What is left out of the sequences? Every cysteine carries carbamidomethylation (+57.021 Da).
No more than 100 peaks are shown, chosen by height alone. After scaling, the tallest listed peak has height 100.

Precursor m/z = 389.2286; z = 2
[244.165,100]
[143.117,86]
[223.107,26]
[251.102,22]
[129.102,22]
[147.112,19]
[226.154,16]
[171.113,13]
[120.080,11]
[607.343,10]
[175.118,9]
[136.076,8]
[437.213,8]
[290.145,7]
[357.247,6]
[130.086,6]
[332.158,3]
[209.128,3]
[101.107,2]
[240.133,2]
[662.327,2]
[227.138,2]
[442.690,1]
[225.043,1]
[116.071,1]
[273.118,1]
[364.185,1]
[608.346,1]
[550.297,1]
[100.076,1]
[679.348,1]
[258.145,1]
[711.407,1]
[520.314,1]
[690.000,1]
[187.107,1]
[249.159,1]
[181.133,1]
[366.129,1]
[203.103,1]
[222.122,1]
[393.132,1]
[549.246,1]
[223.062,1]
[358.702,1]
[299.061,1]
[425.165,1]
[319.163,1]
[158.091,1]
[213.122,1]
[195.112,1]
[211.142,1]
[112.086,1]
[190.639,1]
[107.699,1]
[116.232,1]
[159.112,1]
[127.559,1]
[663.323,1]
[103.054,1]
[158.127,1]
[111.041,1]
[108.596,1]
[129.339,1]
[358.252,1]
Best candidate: AVSYIPK
Assignment confidence: almost certain, 99%
PTMs: none | Elemental formula: C37H60N8O10 | Theoretical neutral mass: 776.4432 Da | Intensity explained: 84% | Protein match: ADP-ribosylglycohydrolase (HMPREF9195_01188, A0AA87NMG5) | Observed mass: 776.443 Da | Order taken from the database: A1-V2
Identified fragments: imm K 101.107, y1-H2O 129.102, y1-NH3 130.086, imm Y 136.076, a2 143.117, y1 147.112, VS-CO internal 159.112, b2 171.113, VS internal 187.107, IP internal 211.142, SY-CO internal 223.107, y2-H2O 226.154, y2-NH3 227.138, b3-H2O 240.133, y2 244.165, SY internal 251.102, b3 258.145, y3 357.247, y3 13C 358.252, SYI internal 364.185, y4 520.314, y5 607.343, y5 13C 608.346

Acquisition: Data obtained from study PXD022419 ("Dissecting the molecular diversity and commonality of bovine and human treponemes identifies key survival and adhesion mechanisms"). Recorded for this sample: material: cell pellet. Proteins were cut into peptides with trypsin. Spectrometer: Q Exactive.